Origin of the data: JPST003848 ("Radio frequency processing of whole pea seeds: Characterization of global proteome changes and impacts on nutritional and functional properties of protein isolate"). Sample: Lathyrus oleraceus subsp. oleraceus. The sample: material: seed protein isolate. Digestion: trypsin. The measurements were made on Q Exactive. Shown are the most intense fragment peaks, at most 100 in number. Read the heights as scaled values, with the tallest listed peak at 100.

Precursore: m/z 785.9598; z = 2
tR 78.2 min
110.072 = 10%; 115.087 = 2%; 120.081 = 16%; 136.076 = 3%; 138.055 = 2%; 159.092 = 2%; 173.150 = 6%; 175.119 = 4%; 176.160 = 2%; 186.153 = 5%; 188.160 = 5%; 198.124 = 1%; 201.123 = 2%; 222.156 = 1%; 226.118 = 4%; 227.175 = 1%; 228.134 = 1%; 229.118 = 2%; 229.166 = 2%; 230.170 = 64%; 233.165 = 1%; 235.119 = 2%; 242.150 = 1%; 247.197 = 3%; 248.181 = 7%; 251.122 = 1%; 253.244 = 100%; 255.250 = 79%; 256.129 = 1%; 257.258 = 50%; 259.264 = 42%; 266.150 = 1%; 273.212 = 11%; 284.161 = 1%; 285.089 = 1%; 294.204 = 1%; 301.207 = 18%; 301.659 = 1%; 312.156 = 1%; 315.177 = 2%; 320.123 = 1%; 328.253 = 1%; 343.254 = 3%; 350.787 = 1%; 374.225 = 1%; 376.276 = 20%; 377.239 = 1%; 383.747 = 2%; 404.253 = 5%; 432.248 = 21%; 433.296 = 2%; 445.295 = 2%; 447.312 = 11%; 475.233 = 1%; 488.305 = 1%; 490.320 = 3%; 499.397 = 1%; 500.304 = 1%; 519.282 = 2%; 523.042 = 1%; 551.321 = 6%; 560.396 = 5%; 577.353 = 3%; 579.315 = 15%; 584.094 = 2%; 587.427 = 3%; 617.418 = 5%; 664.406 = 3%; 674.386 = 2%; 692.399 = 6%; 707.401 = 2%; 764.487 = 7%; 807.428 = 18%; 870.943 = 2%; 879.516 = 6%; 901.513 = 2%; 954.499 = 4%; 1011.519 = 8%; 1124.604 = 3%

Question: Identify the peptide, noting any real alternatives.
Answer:
1) (tmt)-AMFIDFGLAK(tmt)	99%

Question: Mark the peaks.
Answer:
ion	m/z
F immonium	120.081
intact tag	230.170
internal GLA	242.150
a1	273.212
b1	301.207
internal DFG	320.123
y1	376.276
a2	404.253
b2	432.248
y2	447.312
a3	551.321
y3	560.396
b3	579.315
y4	617.418
a4	664.406
b4-H2O	674.386
b4	692.399
y5	764.487
b5	807.428
y6	879.516
b6	954.499
b7	1011.519
b8	1124.604

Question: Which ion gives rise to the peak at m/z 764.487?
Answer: Peak at m/z 764.487, assigned y5: the last 5 residues (FGLAK), charge 1+.

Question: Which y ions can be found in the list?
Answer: y1, y2, y3, y4, y5 and y6.